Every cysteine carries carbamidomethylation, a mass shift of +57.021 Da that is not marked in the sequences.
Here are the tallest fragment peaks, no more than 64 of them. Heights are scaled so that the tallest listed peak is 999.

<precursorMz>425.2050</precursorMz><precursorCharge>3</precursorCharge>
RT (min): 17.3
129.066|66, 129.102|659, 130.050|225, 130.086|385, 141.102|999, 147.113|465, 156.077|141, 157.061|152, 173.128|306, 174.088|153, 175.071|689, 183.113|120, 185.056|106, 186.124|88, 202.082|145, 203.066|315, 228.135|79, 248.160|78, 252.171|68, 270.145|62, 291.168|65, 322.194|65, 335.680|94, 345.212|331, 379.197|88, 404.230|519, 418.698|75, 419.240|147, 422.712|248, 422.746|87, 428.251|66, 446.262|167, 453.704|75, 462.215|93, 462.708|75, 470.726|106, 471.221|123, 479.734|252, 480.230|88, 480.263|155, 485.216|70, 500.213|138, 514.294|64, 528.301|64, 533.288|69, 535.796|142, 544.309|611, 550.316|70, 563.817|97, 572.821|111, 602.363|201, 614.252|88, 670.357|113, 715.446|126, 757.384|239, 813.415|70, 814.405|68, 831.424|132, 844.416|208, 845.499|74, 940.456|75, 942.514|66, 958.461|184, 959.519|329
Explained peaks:
147.113  y1
248.160  y2
345.212  y3
446.262  y4
670.357  y6
335.680  y6(2+)
757.384  y7
379.197  y7(2+)
844.416  y8
422.712  y8(2+)
958.461  y9
479.734  y9(2+)
203.066  b2
129.102  y1-18
130.086  y1-17
428.251  y4-18
940.456  y9-18
470.726  y9-18(2+)
471.221  y9-17(2+)
185.056  b2-18
175.071  a2
Candidates, best first: {"DSINSSSHTPTK": "confident"}
Modifications: none
Formula: C51H84N16O22
Error: -1.1 ppm
Matched intensity: 43%
Bond coverage: 9 of 11
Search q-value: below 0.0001
Protein match: Uncharacterized protein LOC113498449 (LOC113498449, A0A7E5W0W7)
Taxon: Trichoplusia ni
Precursor neutral mass: 1272.593 Da
Stretches of unproven order: D1-S2, S7-H8

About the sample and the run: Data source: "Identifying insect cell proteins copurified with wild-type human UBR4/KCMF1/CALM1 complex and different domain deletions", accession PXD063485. Sampled organism(s): Trichoplusia ni. Recorded for this sample: strain: High Five cells; material: purified recombinant human UBR4/KCMF1/CALM1 complex with copurified insect proteins; extract: HisTrap affinity and size-exclusion purification. Cleavage enzyme: trypsin. Which instrument and fragmentation? Orbitrap Exploris 480 and HCD.